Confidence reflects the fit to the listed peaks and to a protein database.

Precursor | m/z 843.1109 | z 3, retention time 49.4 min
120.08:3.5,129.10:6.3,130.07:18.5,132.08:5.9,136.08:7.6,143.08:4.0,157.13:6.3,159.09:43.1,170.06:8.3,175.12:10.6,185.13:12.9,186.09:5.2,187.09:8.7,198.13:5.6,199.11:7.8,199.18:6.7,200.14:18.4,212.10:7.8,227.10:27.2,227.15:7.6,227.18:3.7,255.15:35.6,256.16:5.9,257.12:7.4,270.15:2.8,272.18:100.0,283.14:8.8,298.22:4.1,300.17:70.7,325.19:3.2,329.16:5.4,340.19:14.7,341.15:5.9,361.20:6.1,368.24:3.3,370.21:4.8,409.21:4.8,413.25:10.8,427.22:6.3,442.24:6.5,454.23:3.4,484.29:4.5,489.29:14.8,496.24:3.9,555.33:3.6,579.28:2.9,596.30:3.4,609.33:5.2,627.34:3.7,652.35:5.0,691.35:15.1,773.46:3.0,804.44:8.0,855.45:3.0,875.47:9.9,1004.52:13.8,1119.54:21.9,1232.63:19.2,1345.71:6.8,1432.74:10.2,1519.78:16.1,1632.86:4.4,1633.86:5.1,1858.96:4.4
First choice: WLIAANPELSSLIDEAISDKWR
Estimated probability: 99%
Chemical formula: C115H179N29O35; Precursor error: -0.4 ppm; Share of listed intensity explained: 71%; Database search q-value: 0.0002; Order not shown by the fragments: W1-L2, P7-E8, S18-D19
Ion assignments:
  143.08 AA internal
  157.13 IA-CO internal
  159.09 imm. W
  175.12 y1
  185.13 IA internal
  186.09 AN internal
  199.11 PE-CO internal
  212.10 NP internal
  227.10 PE internal
  257.12 AAN internal
  272.18 a2
  300.17 b2
  340.19 PEL internal
  341.15 NPE internal
  361.20 y2
  370.21 IAAN internal
  413.25 b3
  427.22 PELS internal
  454.23 NPEL internal
  484.29 b4
  489.29 y3
  555.33 b5
  627.34 PELSSL internal
  691.35 y5
  804.44 y6
  875.47 y7
  1004.52 y8
  1119.54 y9
  1232.63 y10
  1345.71 y11
  1432.74 y12
  1519.78 y13
  1632.86 y14
  1633.86 y14 isotope
  1858.96 y16

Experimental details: Digestion was done with trypsin. Fragmentation by HCD; spectra measured on Q Exactive HF.